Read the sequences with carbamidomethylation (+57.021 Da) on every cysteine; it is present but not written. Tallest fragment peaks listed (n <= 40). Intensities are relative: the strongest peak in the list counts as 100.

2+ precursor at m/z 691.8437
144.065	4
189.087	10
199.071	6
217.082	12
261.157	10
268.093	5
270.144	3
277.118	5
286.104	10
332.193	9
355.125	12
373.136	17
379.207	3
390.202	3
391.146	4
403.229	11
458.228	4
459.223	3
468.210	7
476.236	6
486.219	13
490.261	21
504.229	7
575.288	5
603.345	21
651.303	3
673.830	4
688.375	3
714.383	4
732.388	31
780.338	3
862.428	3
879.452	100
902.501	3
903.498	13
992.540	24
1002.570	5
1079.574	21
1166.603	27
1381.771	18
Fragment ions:
- y2 +NK, 261.16
- y3 +A, 332.19
- y4 +A, 403.23
- y5 +S, 490.26
- y6 +L, 603.35
- y7 +E, 732.39
- y8 +F, 879.45
- y9 +L, 992.54
- y10 +S, 1079.57
- y11 +S, 1166.60
- b2 +DT, 217.08
- b4 +SS, 391.15
- b5 +L, 504.23
- b6 +F, 651.30
- b7 +E, 780.34
- y7-18, 714.38
- y8-17, 862.43
- y11-17^2, 575.29
- b2-18, 199.07
- b3-18, 286.10
- b4-18, 373.14
- b5-18, 486.22
- a2, 189.09
- a5, 476.24
- internal-FE, 277.12
- internal-LFE, 390.20
Match: DTSSLFELSAANK
ID confidence: 99%
Monoisotopic mass: 1381.6725 Da; Matched intensity: 82%; Cleavages seen: 10 of 12; Measured neutral mass: 1381.673 Da

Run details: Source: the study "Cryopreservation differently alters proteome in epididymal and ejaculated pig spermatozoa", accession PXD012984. Organism of origin: Sus scrofa domesticus. Recorded for this sample: material: spermatozoa. The digest was prepared with trypsin. Acquired on TripleTOF 5600.